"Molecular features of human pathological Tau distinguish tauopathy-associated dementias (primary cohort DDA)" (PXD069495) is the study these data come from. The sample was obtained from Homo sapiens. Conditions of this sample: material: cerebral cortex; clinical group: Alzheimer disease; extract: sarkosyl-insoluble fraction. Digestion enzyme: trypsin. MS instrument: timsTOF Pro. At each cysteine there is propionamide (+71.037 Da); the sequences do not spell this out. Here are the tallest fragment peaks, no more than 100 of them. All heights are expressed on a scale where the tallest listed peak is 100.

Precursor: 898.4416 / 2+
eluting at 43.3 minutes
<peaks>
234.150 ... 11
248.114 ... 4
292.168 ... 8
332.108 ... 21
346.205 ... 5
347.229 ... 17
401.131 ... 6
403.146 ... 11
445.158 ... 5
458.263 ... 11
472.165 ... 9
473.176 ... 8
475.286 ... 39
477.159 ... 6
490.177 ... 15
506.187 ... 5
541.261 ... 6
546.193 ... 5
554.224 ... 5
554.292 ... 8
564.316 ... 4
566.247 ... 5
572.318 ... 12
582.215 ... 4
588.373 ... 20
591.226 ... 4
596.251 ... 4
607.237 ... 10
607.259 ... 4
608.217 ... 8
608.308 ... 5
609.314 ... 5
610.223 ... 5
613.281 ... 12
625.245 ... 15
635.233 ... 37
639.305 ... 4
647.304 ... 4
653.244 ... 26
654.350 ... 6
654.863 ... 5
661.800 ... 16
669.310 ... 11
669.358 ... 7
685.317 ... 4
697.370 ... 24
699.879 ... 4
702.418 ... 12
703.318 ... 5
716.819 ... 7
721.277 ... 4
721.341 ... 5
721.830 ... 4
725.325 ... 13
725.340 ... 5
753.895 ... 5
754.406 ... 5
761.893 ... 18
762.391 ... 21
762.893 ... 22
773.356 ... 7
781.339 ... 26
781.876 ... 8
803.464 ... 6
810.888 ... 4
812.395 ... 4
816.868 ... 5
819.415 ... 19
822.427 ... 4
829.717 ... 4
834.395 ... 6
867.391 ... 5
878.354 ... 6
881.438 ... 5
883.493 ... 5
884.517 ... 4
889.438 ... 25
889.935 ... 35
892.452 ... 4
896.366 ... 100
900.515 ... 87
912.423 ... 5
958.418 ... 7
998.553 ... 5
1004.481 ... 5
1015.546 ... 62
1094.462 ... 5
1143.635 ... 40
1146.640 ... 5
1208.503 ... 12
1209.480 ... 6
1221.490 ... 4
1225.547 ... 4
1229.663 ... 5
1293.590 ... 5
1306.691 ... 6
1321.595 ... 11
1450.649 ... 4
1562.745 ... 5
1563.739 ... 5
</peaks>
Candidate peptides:
- ASDESYKDPTNIQLSK (0.99)
Modified residues: none; Theoretical neutral mass: 1794.8636 Da; Error: +2.8 ppm; Share of listed intensity explained: 73%; Cleavages seen: 13 of 15; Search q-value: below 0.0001; Source protein: Isoform 2 of Spectrin alpha chain, non-erythrocytic 1 (SPTAN1, Q13813-2); Residues: 1574-1589; Species: Homo sapiens; Measured neutral mass: 1794.869 Da; Specificity: one end was not made by the enzyme
Interpreted peaks: y_3 347.229, y_4 475.286, y_5 588.373, y_6 702.418, y_7 803.464, y_8 900.515, y_9 1015.546, y_10 1143.635, y_10++ 572.318, y_11 1306.691, y_12++ 697.370, y_13++ 761.893, y_14++ 819.415, b_4 403.146, b_5 490.177, b_6 653.244, b_7 781.339, b_8 896.366, b_10 1094.462, b_11 1208.503, b_12 1321.595, b_13++ 725.325, b_14 1562.745, b_14++ 781.876, y_4-NH3 458.263, y_8-NH3 883.493, y_14-NH3++ 810.888, b_5-H2O 472.165, b_6-H2O 635.233, b_8-H2O 878.354, b_11-NH3++ 596.251, b_13-NH3++ 716.819, b_14-NH3++ 773.356, b_15-NH3++ 816.868, a_6 625.245, a_12 1293.590, prec-H2O++ 889.438, prec-NH3++ 889.935, internal YK 292.168, internal SDE 332.108, internal PTNIQ 554.292, y_13++ iso1 762.391, y_13++ iso2 762.893, b_14 iso1 1563.739